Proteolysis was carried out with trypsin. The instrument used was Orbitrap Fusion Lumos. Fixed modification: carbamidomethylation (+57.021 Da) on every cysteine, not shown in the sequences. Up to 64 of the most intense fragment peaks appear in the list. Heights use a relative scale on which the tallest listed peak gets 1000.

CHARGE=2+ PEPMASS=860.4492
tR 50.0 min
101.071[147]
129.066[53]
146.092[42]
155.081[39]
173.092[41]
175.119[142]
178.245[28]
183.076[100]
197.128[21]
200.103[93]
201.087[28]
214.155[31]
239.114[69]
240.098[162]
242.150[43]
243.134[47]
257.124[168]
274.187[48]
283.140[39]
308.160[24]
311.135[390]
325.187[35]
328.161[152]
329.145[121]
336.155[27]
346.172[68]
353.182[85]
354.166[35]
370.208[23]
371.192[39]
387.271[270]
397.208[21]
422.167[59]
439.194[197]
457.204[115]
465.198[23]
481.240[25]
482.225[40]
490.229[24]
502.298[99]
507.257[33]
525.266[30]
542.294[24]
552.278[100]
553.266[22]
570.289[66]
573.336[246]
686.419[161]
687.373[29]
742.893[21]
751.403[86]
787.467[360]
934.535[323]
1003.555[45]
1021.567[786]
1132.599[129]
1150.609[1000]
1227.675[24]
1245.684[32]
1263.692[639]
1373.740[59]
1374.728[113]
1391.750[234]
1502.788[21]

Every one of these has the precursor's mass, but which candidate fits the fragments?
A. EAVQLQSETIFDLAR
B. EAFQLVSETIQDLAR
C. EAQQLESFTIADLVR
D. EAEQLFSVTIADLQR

Candidate C, EAQQLESFTIADLVR. Matches among the b and y ions: 2 for A, 2 for B, 16 for C and 2 for D.

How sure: firm, 99%
Peak labels: 175.12 [y(1)] | 274.19 [y(2)] | 387.27 [y(3)] | 502.30 [y(4)] | 573.34 [y(5)] | 686.42 [y(6)] | 787.47 [y(7)] | 934.54 [y(8)] | 1021.57 [y(9)] | 1150.61 [y(10)] | 1263.69 [y(11)] | 1391.75 [y(12)] | 201.09 [b(2)] | 329.15 [b(3)] | 457.20 [b(4)] | 570.29 [b(5)] | 1003.56 [y(9)-18] | 1132.60 [y(10)-18] | 1245.68 [y(11)-18] | 1373.74 [y(12)-18] | 1374.73 [y(12)-17] | 687.37 [y(12)-18^2] | 1502.79 [y(13)-17] | 751.40 [y(13)-18^2] | 183.08 [b(2)-18] | 311.14 [b(3)-18] | 439.19 [b(4)-18] | 552.28 [b(5)-18] | 553.27 [b(5)-17] | 173.09 [a(2)] | 542.29 [a(5)] | 200.10 [int. AQ] | 214.16 [int. QL-28] | 242.15 [int. QL] | 243.13 [int. LE] | 257.12 [int. QQ] | 328.16 [int. AQQ] | 336.16 [int. SFT] | 353.18 [int. QLE-18] | 370.21 [int. QQL] | 371.19 [int. QLE] | 465.20 [int. ESFT] | 101.07 [imm. Q]